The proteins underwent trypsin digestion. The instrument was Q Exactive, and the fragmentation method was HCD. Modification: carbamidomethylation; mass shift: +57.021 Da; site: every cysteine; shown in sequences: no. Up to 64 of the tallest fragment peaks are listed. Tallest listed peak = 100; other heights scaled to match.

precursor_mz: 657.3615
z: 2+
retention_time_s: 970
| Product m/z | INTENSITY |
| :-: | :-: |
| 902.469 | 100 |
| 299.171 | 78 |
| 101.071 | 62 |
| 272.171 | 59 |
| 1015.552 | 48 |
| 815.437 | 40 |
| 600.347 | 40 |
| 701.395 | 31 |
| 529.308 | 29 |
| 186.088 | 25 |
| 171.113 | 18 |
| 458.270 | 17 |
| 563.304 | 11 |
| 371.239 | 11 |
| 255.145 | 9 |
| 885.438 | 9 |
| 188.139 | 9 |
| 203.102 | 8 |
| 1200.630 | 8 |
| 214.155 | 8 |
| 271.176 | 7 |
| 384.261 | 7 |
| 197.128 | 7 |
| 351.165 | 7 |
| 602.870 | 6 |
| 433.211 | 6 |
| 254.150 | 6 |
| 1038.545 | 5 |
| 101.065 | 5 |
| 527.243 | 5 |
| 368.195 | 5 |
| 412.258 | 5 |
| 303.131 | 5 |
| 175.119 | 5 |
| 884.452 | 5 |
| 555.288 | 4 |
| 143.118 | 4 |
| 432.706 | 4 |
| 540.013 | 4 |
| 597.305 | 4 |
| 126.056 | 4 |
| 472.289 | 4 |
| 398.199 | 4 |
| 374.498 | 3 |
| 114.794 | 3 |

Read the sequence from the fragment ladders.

The precursor has m/z 657.3615 and charge 2+, which gives a neutral mass of 1312.708 Da.

Reading the y ions from the C-terminus, with water plus a proton (19.018) as the start:
y1 175.119: +156.101 = R
y2 272.171: +97.052 = P
y3 371.239: +99.068 = V
y4 458.270: +87.031 = S
y5 529.308: +71.038 = A
y6 600.347: +71.039 = A
y7 701.395: +101.048 = T
y8 815.437: +114.042 = N
y9 902.469: +87.032 = S
y10 1015.552: +113.083 = L/I
y12 1200.630: +185.078 = perhaps A + N, or G + Q (order unknown)
Delta (MH+ - last y): 113.09 = L/I

b series (read from the N-terminus; start 1.007, a proton):
b2 171.113: +170.106 = perhaps A + V, or G + L/I (order unknown)
b3 299.171: +128.058 = Q
b4 412.258: +113.087 = L/I

Across the two ladders, b 171.113 to the complement of y 1200.630: 57.02 = G

So the match is IGQLSNTAASVPR, and its mass works out to 1312.710 Da. Telling L from I takes more than these masses.

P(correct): 99%
Marked peaks: 175.119 is y1, 272.171 is y2, 371.239 is y3, 458.270 is y4, 529.308 is y5, 600.347 is y6, 701.395 is y7, 815.437 is y8, 902.469 is y9, 1015.552 is y10, 1200.630 is y12, 171.113 is b2, 299.171 is b3, 412.258 is b4, 255.145 is y2-NH3, 884.452 is y9-H2O, 885.438 is y9-NH3, 563.304 is y11-H2O²⁺, 143.118 is a2, 271.176 is a3, 384.261 is a4, 186.088 is int. GQ, 197.128 is int. VP, 303.131 is int. SNT, 101.071 is imm Q